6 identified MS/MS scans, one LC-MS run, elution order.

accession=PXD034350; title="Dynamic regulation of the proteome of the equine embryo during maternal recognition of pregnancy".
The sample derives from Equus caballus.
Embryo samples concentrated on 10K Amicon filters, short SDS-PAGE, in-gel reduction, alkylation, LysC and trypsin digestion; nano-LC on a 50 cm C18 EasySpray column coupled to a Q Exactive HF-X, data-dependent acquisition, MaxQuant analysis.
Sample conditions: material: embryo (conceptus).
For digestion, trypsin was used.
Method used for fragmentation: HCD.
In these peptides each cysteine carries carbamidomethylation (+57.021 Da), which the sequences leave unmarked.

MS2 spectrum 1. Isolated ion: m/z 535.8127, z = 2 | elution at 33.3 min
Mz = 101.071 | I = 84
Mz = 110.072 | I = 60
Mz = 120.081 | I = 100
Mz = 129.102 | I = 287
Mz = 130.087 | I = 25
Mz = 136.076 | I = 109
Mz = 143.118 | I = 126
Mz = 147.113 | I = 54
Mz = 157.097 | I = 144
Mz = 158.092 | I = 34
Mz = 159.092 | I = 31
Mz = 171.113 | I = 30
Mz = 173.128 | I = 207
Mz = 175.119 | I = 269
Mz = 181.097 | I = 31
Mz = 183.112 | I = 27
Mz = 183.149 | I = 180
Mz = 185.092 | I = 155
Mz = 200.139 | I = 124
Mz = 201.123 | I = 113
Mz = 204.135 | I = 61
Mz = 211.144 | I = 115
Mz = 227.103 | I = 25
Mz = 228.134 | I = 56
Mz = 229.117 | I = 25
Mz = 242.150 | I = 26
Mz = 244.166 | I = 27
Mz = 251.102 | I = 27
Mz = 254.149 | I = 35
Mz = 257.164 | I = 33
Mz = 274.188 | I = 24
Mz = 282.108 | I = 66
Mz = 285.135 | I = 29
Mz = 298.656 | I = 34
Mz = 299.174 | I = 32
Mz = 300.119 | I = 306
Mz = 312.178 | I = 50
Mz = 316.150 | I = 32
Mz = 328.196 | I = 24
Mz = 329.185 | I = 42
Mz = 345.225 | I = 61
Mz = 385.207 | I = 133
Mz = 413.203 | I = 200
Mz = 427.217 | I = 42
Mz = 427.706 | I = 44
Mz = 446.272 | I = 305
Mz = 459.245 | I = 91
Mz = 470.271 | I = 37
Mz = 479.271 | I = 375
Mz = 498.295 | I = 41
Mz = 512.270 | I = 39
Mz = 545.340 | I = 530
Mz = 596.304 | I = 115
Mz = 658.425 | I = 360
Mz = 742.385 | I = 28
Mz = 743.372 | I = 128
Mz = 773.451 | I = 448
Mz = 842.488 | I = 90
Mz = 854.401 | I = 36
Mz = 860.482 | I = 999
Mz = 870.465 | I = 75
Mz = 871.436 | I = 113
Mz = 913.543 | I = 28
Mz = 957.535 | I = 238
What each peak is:
AV-CO internal	143.118
PS-CO internal	157.097
y1-NH3	158.092
AV internal	171.113
VT-CO internal	173.128
y1	175.119
VT-H2O internal	183.112
a2	183.149
PS internal	185.092
VT internal	201.123
b2	211.144
DI internal	229.117
y2-NH3	257.164
y2	274.188
PSD-H2O internal	282.108
PSD internal	300.119
SDI internal	316.150
y3-NH3	328.196
y3	345.225
a4	385.207
b4	413.203
y4	446.272
y9-H2O++	470.271
y9++	479.271
PSDIV internal	512.270
y5	545.340
y6	658.425
y7	773.451
y8	860.482
y9	957.535
What it could be:
* LPSDIVTAVR (confidence 99%)

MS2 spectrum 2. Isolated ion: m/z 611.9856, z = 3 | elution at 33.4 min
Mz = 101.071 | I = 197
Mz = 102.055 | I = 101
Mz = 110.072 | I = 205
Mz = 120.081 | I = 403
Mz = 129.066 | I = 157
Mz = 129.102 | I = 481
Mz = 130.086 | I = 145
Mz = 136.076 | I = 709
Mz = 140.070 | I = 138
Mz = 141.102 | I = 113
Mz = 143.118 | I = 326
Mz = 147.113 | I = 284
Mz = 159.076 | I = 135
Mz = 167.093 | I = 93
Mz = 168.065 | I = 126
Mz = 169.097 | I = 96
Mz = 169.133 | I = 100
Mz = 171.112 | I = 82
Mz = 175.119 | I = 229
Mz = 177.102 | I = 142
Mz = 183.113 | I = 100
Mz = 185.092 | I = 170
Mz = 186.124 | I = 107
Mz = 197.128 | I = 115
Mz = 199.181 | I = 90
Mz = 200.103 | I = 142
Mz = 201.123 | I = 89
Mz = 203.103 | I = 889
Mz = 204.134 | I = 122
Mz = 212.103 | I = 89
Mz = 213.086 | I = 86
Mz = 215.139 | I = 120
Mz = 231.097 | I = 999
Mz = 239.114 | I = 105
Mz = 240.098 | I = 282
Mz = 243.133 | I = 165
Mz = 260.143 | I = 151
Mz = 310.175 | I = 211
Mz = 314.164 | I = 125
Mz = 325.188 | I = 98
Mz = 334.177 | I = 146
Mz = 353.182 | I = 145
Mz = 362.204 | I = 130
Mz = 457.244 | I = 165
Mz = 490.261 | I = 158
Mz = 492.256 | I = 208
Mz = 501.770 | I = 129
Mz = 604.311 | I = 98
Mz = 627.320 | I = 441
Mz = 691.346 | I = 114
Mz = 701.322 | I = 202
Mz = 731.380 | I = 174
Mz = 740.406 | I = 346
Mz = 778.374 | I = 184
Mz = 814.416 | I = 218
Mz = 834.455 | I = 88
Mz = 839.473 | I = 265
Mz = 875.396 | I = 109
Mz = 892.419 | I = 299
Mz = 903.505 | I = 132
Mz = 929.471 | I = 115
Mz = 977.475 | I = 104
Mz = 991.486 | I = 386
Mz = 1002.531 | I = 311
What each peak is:
a1	101.071
immonium E	102.055
immonium H	110.072
y1-H2O	129.102
y1-NH3	130.086
immonium Y	136.076
y1	147.113
b2-H2O	239.114
b2-NH3	240.098
y6++	314.164
YGI internal	334.177
b3-NH3	353.182
y4	362.204
y5	490.261
y9++	501.770
y6	627.320
b6-H2O	701.322
y7	740.406
b7-H2O	814.416
y8	839.473
b8-H2O	977.475
y9	1002.531
What it could be:
* QQLEYGIYVIHQAGSK (confidence 90%)
Probable co-eluting peptide: TEVNSSFFYK (2+, m/z 611.29): b2 231.097, y2 310.175, y3 457.244, y4 604.311, y5 691.346, y6 778.374, y7 892.419, y8 991.486

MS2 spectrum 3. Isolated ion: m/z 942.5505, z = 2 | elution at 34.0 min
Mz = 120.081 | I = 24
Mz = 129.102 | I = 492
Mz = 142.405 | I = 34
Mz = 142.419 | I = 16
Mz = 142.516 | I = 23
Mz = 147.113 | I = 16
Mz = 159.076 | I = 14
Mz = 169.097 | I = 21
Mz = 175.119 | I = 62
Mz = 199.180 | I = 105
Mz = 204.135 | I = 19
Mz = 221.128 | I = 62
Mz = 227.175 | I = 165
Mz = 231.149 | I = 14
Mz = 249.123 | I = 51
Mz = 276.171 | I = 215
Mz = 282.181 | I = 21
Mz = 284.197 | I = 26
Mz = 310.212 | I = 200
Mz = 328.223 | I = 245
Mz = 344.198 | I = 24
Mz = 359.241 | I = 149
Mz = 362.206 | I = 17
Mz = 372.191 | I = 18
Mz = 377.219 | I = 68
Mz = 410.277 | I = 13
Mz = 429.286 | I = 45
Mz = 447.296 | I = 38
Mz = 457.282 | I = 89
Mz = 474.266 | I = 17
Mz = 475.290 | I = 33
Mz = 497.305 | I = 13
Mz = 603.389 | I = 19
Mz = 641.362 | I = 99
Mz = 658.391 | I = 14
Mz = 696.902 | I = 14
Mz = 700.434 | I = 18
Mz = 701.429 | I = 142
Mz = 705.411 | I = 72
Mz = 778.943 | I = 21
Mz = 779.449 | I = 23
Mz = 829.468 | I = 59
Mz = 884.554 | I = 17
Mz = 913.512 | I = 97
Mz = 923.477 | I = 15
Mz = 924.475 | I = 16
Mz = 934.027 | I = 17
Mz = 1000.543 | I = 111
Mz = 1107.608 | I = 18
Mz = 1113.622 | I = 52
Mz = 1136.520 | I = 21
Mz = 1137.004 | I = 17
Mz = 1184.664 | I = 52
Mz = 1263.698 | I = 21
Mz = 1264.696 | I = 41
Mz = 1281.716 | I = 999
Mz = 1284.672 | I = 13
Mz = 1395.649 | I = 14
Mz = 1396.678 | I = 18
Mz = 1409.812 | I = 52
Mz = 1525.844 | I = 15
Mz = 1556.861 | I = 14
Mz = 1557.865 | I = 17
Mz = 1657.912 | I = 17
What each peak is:
immonium F	120.081
PA internal	169.097
y1	175.119
a2	199.180
TF-CO internal	221.128
b2	227.175
TF internal	249.123
FK internal	276.171
PAL internal	282.181
b3-H2O	310.212
b3	328.223
ITF-H2O internal	344.198
y3	359.241
ITF internal	362.206
TFK internal	377.219
KPAL internal	410.277
a4	447.296
b4-H2O	457.282
y4	474.266
b4	475.290
b5	603.389
y12++	641.362
b6	700.434
y6	701.429
y13++	705.411
y14++	778.943
y14++ 13C	779.449
y15++	829.468
b8	884.554
y8	913.512
y9	1000.543
y10	1113.622
y11	1184.664
y12-H2O	1263.698
y12-NH3	1264.696
y12	1281.716
y13	1409.812
y15	1657.912
What it could be:
* LITFKPALSPDKVDALR (confidence 99%)

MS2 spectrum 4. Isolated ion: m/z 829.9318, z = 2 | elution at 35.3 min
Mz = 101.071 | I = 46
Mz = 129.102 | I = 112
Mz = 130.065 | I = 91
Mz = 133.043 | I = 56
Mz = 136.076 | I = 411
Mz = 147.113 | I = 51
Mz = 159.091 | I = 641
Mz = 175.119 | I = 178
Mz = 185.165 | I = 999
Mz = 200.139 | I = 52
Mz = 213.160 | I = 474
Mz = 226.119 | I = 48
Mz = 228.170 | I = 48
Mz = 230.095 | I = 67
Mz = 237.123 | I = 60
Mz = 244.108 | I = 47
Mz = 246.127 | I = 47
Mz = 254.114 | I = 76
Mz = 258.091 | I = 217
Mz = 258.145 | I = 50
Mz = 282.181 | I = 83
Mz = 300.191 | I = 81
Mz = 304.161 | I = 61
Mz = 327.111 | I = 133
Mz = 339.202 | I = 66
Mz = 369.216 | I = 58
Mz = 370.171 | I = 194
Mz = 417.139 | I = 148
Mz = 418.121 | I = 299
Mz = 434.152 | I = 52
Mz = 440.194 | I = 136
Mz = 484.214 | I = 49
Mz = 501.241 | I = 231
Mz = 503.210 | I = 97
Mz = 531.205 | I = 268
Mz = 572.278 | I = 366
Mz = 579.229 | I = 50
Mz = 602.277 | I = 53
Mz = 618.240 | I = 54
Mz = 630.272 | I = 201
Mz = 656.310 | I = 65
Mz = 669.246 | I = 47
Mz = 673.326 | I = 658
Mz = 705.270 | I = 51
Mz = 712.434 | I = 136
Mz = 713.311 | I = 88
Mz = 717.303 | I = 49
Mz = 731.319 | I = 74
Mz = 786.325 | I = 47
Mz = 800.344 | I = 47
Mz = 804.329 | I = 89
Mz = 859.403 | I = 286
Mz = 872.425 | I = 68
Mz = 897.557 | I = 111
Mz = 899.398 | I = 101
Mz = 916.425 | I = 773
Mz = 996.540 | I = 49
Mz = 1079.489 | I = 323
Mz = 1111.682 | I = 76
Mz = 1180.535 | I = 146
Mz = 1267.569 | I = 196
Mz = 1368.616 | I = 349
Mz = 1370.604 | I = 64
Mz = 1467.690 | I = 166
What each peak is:
immonium Q	101.071
y1-H2O	129.102
y1	147.113
immonium W	159.091
y2-NH3	258.145
b3	417.139
y6	712.434
y8	897.557
y10	1111.682
What it could be:
* DDWMTLGKPQIVQK (confidence 90%)

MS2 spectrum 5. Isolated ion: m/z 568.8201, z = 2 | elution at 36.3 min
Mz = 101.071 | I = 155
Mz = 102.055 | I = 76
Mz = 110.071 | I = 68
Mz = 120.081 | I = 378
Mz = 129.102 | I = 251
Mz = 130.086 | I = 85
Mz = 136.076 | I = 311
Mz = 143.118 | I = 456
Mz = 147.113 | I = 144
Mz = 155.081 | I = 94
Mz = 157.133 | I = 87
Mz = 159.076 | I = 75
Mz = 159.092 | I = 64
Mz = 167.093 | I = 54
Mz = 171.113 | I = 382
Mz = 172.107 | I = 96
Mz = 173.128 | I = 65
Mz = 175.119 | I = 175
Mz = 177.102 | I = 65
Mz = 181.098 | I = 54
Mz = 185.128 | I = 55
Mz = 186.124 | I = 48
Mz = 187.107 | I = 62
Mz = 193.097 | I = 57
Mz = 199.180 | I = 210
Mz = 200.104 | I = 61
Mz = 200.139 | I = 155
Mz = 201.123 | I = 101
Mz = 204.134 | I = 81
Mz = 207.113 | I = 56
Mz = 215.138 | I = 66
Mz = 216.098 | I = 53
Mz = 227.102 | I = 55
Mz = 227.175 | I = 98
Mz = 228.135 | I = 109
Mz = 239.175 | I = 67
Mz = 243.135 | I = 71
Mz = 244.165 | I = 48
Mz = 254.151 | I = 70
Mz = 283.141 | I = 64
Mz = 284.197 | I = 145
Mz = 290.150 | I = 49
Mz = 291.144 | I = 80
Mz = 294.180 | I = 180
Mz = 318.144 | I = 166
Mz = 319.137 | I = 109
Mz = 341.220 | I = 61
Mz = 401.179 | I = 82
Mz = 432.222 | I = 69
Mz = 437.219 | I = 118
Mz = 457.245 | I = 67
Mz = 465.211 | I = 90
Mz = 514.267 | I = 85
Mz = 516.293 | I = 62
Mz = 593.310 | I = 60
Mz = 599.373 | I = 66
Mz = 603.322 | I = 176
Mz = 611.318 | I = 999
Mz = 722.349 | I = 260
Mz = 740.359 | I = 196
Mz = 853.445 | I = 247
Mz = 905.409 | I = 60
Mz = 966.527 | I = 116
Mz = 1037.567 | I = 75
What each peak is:
immonium E	102.055
immonium F	120.081
y1-H2O	129.102
y1-NH3	130.086
immonium Y	136.076
a2	143.118
y1	147.113
PG internal	155.081
AI-CO internal	157.133
b2	171.113
AI internal	185.128
II-CO internal	199.180
IE-CO internal	215.138
EP internal	227.102
II internal	227.175
IE internal	243.135
b3	284.197
y2	294.180
PGY internal	318.144
y3	457.245
PGYF internal	465.211
y4	514.267
y5	611.318
y6-H2O	722.349
y6	740.359
y7	853.445
y8	966.527
y9	1037.567
What it could be:
* VAIIEPGYFK (confidence 99%)

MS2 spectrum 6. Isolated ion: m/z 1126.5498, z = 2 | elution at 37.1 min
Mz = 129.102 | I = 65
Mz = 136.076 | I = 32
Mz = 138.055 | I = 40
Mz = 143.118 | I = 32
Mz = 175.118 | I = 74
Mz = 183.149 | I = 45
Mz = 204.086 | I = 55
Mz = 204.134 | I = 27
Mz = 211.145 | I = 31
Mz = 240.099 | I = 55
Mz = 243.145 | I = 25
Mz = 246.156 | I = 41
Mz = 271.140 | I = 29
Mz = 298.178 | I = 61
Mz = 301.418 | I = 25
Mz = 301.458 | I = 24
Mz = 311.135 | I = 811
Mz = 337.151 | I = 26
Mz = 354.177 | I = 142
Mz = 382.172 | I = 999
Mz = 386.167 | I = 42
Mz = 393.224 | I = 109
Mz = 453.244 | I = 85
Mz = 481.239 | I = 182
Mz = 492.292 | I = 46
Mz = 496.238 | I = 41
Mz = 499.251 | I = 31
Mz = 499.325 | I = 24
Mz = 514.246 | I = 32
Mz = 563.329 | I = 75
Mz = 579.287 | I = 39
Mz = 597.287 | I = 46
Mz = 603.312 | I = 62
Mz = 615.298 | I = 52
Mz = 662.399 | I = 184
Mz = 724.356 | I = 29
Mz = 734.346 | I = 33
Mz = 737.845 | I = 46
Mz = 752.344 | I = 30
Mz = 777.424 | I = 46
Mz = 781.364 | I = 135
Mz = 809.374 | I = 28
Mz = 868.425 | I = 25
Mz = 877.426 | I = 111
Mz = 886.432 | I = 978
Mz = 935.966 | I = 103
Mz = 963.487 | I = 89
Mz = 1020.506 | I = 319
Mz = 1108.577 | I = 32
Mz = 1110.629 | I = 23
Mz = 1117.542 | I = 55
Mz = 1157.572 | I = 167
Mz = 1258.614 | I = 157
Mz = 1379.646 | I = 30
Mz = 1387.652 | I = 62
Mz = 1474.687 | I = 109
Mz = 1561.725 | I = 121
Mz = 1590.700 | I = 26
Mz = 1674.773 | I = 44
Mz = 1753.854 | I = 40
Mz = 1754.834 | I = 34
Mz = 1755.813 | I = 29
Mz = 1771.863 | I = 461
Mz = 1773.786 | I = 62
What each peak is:
y1	175.118
PL-CO internal	183.149
PL internal	211.145
b2	240.099
y2	246.156
QAA internal	271.140
PLS internal	298.178
b3	311.135
a4	354.177
b4	382.172
y3	393.224
a5	453.244
b5	481.239
y4	492.292
PLSSE internal	514.246
y5	563.329
y11++	579.287
PLSSET internal	615.298
y6	662.399
y14++	737.845
y7	777.424
y15++	781.364
y17-H2O++	877.426
y17++	886.432
y18++	935.966
y9	963.487
y10	1020.506
parent-H2O++	1117.542
y11	1157.572
y12	1258.614
y13	1387.652
y14	1474.687
y15	1561.725
b16	1590.700
y17-H2O	1753.854
y17-NH3	1754.834
y17	1771.863
What it could be:
* (pyro)-QQAAVPLSSETHGGEDVAVFAR (confidence 99%)